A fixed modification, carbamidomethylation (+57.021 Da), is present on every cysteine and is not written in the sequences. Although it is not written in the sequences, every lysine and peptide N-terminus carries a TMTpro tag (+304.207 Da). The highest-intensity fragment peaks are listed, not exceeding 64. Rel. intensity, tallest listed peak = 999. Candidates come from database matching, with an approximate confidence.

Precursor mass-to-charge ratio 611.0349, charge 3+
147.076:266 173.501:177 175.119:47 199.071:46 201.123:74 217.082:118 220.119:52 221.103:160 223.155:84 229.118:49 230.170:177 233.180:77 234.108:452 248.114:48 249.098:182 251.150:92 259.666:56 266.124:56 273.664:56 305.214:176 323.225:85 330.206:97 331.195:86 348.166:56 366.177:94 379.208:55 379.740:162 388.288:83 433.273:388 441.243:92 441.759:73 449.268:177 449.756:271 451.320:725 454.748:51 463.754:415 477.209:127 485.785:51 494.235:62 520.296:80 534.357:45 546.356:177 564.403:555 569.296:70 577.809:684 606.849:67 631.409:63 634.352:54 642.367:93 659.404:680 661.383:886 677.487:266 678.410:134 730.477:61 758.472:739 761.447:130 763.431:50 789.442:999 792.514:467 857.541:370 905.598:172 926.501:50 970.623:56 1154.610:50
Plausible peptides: {"QLDQHLDILK": "very high"}
Monoisotopic mass: 1830.0860 Da
Intensity explained: 55%
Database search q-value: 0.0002
From protein: Laminin subunit beta-2 (Lamb2, P15800)
Location: 1316-1325
Taxon: Rattus norvegicus
Residues whose order the peaks leave open: none
Annotation: 201.123 int LD-CO, 223.155 int HL-CO, 229.118 int LD, 251.150 int HL, 266.124 int QH, 305.214 intact tag, 366.177 int HLD, 379.208 int QHL, 433.273 b(1), 451.320 y(1), 454.748 b(5)-H2O++, 463.754 b(5)++, 494.235 int LDQH, 520.296 b(6)++, 546.356 b(2), 564.403 y(2), 569.296 b(7)-NH3++, 577.809 b(7)++, 634.352 b(8)++, 661.383 b(3), 677.487 y(3), 761.447 a(4), 789.442 b(4), 792.514 y(4), 905.598 y(5), 926.501 b(5), 1154.610 b(7)

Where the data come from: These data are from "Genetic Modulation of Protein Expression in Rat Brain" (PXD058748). Species sampled: Rattus norvegicus. The sample: material: whole brain. Proteolytic enzyme: trypsin. Setup: Orbitrap Fusion, HCD.